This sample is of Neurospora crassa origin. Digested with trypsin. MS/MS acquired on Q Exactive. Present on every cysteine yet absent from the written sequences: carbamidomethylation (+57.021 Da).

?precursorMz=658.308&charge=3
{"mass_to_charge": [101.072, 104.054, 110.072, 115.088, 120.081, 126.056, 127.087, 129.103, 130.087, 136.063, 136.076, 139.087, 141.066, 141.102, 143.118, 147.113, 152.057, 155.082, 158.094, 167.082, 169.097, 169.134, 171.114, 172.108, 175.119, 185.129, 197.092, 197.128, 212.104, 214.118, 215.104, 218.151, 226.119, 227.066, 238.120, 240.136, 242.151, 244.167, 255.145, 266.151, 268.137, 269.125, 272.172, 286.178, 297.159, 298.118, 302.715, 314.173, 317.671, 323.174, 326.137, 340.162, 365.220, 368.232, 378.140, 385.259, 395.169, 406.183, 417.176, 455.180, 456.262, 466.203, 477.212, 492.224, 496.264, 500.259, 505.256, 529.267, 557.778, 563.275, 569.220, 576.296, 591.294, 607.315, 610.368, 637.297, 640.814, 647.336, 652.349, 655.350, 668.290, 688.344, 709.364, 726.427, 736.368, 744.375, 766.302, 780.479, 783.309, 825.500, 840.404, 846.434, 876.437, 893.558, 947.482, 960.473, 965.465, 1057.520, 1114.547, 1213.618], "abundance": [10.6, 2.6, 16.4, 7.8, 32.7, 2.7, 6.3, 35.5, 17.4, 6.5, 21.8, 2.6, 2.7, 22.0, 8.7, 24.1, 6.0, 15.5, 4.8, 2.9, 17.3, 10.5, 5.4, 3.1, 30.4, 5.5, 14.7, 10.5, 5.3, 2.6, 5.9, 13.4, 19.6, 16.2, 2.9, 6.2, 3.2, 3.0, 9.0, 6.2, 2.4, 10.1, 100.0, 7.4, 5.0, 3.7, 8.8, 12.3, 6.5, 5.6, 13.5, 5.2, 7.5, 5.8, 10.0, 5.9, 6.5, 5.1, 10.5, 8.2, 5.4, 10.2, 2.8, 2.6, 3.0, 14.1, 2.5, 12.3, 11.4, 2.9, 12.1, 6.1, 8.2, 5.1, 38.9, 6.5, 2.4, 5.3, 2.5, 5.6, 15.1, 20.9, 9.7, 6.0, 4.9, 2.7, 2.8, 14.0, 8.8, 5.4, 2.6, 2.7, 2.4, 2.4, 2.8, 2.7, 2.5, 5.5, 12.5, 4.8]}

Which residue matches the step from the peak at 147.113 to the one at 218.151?
Subtraction gives 71.038, which matches the residue mass of alanine (A) (71.037).

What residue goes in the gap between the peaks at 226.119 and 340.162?
Gap: 114.043 | Match: asparagine (N) | Residue mass: 114.043

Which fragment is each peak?
Imm-M 104.054; Imm-H 110.072; Imm-F 120.081; y1-H2O 129.103; y1-NH3 130.087; a2 141.102; y1 147.113; b2 169.097; internal GPG 212.104; internal GGV 214.118; y2 218.151; b3 226.119; internal PGN 269.125; b4 340.162; y3 365.220; internal PGGHG 406.183; b6-H3PO4 466.203; y4 496.264; y11++ 529.267; y12++ 557.778; y13++ 607.315; b16-H3PO4++ 640.814; y6 652.349; y8 846.434; y10 960.473; y11 1057.520; y12 1114.547; y13 1213.618

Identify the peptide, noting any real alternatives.
APGNGS[+79.9663]PVVGPGGHGGVMFAK
Estimated confidence: 0.99

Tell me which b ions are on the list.
b2, b3 and b4.

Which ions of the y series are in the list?
y1, y2, y3, y4, y6, y8, y10, y11, y12 and y13.